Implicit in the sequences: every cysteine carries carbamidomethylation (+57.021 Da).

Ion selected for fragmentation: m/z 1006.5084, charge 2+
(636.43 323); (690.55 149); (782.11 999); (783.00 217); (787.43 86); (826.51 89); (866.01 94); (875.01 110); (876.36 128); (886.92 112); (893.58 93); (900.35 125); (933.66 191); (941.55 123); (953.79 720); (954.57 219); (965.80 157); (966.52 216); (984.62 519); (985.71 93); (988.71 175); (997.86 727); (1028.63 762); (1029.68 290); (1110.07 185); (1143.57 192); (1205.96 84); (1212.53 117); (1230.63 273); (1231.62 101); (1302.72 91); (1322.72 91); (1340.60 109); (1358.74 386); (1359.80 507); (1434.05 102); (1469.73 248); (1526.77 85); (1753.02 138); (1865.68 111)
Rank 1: APLTGTIGASN(+0.98)SGGHFGPELK [high]
Formula: C88H138N24O30
Monoisotopic mass: 2011.0011 Da
Precursor mass error: +0.6 ppm
Matched intensity: 54%
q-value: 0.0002
Fragment ions: {"690.55": "y(6)", "941.55": "y(9)", "1028.63": "y(10)", "1143.57": "y(11)", "1230.63": "y(12)", "1358.74": "y(14)", "866.01": "y(18)^2+", "984.62": "b(11)", "1322.72": "b(15)", "1469.73": "b(16)", "1526.77": "b(17)", "1753.02": "b(19)", "933.66": "b(20)^2+", "1340.60": "y(14)-H2O", "636.43": "b(7)-H2O", "966.52": "b(11)-H2O", "997.86": "parent-H2O^2+", "985.71": "b(11) 13C", "1029.68": "y(10) 13C", "1231.62": "y(12) 13C"}

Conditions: The sample was obtained from Eubacterium limosum. Sample conditions: strain: ATCC 8486; genome: CP019962.1; material: cells; treatment: gamma-butyrobetaine as growth substrate; dose: 50 mM; medium: defined anaerobic low salt medium. Protein digestion was performed with trypsin. Mass spectrometer: Orbitrap Fusion. Fragments were measured at unit resolution, so match them within 0.5 m/z.